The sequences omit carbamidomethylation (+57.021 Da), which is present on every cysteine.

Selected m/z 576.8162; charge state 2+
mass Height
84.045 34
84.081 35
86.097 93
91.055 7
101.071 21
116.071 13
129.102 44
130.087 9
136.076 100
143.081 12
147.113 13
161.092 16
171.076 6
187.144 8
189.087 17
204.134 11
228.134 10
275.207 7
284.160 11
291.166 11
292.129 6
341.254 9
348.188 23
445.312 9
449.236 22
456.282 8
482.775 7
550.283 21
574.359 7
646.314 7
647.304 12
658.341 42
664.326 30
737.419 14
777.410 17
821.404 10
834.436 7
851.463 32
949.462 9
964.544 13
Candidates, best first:
- STINYEGLKK [99%]
Modified residues: none
Bond coverage: 7 of 9
From protein: Putative outer membrane protein (PBR_0535, D8DZS0)
Position in protein: 109-118
Organism: Segatella baroniae
Cleavage: one end was not made by the enzyme
Residues the ladder does not order: S1-T2, G7-L8
Ions assigned: 84.05 E-H2O immonium, 84.08 K-NH3 immonium, 86.10 L/I immonium, 129.10 y1-H2O, 130.09 y1-NH3, 136.08 Y immonium, 147.11 y1, 161.09 a2, 171.08 b2-H2O, 189.09 b2, 228.13 int IN, 275.21 y2, 284.16 b3-H2O, 445.31 y4, 482.78 y8++, 574.36 y5, 737.42 y6, 834.44 y7-NH3, 851.46 y7, 964.54 y8

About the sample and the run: The biological source of the sample is Segatella baroniae B14. Recorded for this sample: strain: B14; material: cells; medium: M2-B. The enzyme used for digestion was trypsin. Peptides were fragmented with HCD and the spectra were recorded on Q Exactive HF.